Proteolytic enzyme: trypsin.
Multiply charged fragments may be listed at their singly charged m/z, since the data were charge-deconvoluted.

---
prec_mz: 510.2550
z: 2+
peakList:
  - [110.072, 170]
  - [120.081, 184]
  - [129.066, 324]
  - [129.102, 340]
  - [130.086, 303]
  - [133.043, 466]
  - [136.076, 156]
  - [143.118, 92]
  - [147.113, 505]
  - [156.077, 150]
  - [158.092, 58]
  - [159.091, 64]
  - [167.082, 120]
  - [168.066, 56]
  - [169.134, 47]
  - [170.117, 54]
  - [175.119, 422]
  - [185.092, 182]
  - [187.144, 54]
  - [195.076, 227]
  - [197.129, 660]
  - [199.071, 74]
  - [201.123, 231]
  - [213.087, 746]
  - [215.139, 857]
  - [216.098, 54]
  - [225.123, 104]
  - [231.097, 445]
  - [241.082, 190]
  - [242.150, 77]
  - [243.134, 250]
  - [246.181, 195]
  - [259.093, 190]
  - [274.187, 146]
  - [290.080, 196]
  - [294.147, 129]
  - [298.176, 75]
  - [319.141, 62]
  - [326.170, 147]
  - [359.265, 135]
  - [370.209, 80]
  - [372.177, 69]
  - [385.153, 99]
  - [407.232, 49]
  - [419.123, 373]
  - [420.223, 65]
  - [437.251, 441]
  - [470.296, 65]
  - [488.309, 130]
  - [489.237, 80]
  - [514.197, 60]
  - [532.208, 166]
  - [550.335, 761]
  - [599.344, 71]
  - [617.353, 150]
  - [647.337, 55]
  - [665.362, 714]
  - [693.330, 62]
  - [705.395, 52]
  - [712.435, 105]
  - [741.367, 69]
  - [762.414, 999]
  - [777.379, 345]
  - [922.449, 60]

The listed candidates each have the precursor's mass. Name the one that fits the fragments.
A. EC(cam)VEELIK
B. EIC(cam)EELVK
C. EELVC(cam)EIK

Answer: B (EIC(cam)EELVK). Count the b and y ions that match: 2 for A, 8 for B and 3 for C.

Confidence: 0.99
Labelled peaks: 147.113 y1, 246.181 y2, 359.265 y3, 488.309 y4, 617.353 y5, 777.379 y6, 243.134 b2, 532.208 b4, 129.102 y1-H2O, 130.086 y1-NH3, 470.296 y4-H2O, 599.344 y5-H2O, 225.123 b2-H2O, 385.153 b3-H2O, 514.197 b4-H2O, 215.139 a2, 372.177 internal EEL, 419.123 internal C(cam)EE, 133.043 imm C(cam)